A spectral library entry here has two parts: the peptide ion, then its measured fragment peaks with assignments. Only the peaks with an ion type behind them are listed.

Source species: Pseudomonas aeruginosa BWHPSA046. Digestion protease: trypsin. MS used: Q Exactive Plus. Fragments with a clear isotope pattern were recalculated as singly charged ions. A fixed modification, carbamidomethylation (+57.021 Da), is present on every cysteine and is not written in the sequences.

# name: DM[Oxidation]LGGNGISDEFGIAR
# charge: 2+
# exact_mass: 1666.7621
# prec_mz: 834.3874
m/z        intensità  assegnazione
--------------------------------
120.081    14         immonium F
175.119    26         y1
185.129    7          internal IA
199.072    6          b2-CH4SO
246.156    17         y2
263.070    88         b2
376.154    9          b3
416.263    13         y4
563.330    14         y5
644.237    6          b7-NH3
661.266    7          b7
692.373    27         y6
802.384    7          precursor-CH4SO^2
807.401    15         y7
894.432    100        y8
1007.515   11         y9
1064.540   55         y10
1178.577   18         y11
1235.600   44         y12
1275.604   13         y13-NH3
1292.622   95         y13
1405.698   19         y14
Probability: 99%